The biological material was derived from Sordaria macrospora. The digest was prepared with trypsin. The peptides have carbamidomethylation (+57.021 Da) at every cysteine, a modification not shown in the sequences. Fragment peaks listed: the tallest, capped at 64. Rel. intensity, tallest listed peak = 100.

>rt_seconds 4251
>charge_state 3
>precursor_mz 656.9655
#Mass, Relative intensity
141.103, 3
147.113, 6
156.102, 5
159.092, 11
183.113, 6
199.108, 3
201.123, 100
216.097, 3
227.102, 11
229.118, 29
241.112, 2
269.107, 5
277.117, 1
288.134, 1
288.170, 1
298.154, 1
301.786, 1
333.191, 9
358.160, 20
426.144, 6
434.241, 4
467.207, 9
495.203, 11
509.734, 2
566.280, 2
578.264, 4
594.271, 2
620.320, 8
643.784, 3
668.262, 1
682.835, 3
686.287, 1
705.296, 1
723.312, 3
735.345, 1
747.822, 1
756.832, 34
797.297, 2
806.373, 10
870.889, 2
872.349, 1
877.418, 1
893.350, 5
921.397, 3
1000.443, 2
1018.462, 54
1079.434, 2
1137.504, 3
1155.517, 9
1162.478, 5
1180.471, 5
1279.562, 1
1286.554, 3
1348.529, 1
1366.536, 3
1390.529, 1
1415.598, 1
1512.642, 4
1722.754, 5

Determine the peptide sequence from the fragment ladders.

Precursor: m/z 656.9655; charge: 3+; neutral mass: 1967.875 Da.

y series (read from the C-terminus; start 19.018, water plus a proton):
y1 147.113: +128.095 = K
y2 333.191: +186.078 = W
y3 434.241: +101.050 = T
y4 620.320: +186.079 = W
y5 735.345: +115.025 = D
y? 1018.462: +283.117 = possibly P + W
y? 1155.517: +137.055 = H
y? 1286.554: +131.037 = M
y? 1415.598: +129.044 = E
y? 1512.642: +97.044 = P
MH+ exceeds the last y ion by 456.24, corresponding to an unread stretch

b series, reading in from the N-terminus, initial value a proton (1.007):
b2 229.118: +228.111 = possibly D + L/I, or E + V, or M + P
b3 358.160: +129.042 = E

The complement of y 1512.642 lies 99.09 from b 358.160: V

These singly charged ions give only part of the sequence: <gap 228.111>EVPEMH<gap 283.117>DWTWK.

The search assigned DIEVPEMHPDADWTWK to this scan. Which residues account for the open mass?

228.111 = DI (calculated 228.111)
283.117 = PDA (calculated 283.117)
Its calculated mass is 1967.872 Da, and the precursor gives 1967.875.

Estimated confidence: secure
Fragment assignments:
147.113,y1
159.092,W immonium
199.108,int. PE-CO
201.123,a2
227.102,int. PE
229.118,b2
241.112,int. MH-CO
269.107,int. MH
288.134,int. WT
333.191,y2
358.160,b3
434.241,y3
467.207,b8-H2O++
495.203,int. PEMH
509.734,y8++
578.264,y9++
620.320,y4
643.784,y10++
735.345,y5
747.822,y12-H2O++
756.832,y12++
870.889,y14++
1000.443,y8-H2O
1018.462,y8
1137.504,y9-H2O
1155.517,y9
1286.554,y10
1415.598,y11
1512.642,y12
1722.754,y14-H2O